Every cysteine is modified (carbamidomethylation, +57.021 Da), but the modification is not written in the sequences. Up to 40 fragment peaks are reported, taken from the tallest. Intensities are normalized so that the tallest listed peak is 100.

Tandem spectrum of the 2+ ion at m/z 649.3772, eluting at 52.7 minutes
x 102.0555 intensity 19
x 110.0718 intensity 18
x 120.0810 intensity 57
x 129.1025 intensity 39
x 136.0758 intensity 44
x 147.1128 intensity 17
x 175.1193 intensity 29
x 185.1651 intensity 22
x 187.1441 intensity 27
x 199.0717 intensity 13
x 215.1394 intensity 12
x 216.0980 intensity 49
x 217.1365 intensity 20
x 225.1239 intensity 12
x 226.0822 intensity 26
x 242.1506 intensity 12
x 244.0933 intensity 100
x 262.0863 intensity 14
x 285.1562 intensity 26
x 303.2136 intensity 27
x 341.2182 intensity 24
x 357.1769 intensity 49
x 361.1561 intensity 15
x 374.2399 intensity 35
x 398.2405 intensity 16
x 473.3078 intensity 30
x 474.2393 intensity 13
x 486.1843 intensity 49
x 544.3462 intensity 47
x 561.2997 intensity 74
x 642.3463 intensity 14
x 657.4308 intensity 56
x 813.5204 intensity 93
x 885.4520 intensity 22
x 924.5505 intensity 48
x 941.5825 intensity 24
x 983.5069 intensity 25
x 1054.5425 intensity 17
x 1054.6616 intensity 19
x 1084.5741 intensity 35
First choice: NELQGVIAVNIK
P(correct): 99%
Also possible: -
PTMs: none
Calculated monoisotopic mass: 1296.7402 Da
Precursor error: -0.2 ppm
Backbone bonds with an ion: 8 of 11
From protein: UDP-N-acetylmuramyl-tripeptide synthetase (murE, A0AAE6IR27)
Position in protein: 324-335
Ions assigned:
x 102.0555 intensity 19 ion immonium E
x 110.0718 intensity 18 ion none
x 120.0810 intensity 57 ion none
x 129.1025 intensity 39 ion y1-H2O
x 136.0758 intensity 44 ion none
x 147.1128 intensity 17 ion y1
x 175.1193 intensity 29 ion none
x 185.1651 intensity 22 ion none
x 187.1441 intensity 27 ion none
x 199.0717 intensity 13 ion none
x 215.1394 intensity 12 ion none
x 216.0980 intensity 49 ion a2
x 217.1365 intensity 20 ion none
x 225.1239 intensity 12 ion none
x 226.0822 intensity 26 ion b2-H2O
x 242.1506 intensity 12 ion int. LQ
x 244.0933 intensity 100 ion b2
x 262.0863 intensity 14 ion none
x 285.1562 intensity 26 ion int. QGV
x 303.2136 intensity 27 ion none
x 341.2182 intensity 24 ion int. GVIA
x 357.1769 intensity 49 ion b3
x 361.1561 intensity 15 ion none
x 374.2399 intensity 35 ion y3
x 398.2405 intensity 16 ion int. LQGV
x 473.3078 intensity 30 ion y4
x 474.2393 intensity 13 ion none
x 486.1843 intensity 49 ion none
x 544.3462 intensity 47 ion y5
x 561.2997 intensity 74 ion none
x 642.3463 intensity 14 ion none
x 657.4308 intensity 56 ion y6
x 813.5204 intensity 93 ion y8
x 885.4520 intensity 22 ion none
x 924.5505 intensity 48 ion y9-NH3
x 941.5825 intensity 24 ion y9
x 983.5069 intensity 25 ion none
x 1054.5425 intensity 17 ion none
x 1054.6616 intensity 19 ion y10
x 1084.5741 intensity 35 ion none

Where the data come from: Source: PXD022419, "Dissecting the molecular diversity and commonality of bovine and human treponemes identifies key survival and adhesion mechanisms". Sample conditions: organism: Treponema phagedenis; material: cell pellet. For digestion, trypsin was used. Analysis was carried out on Q Exactive.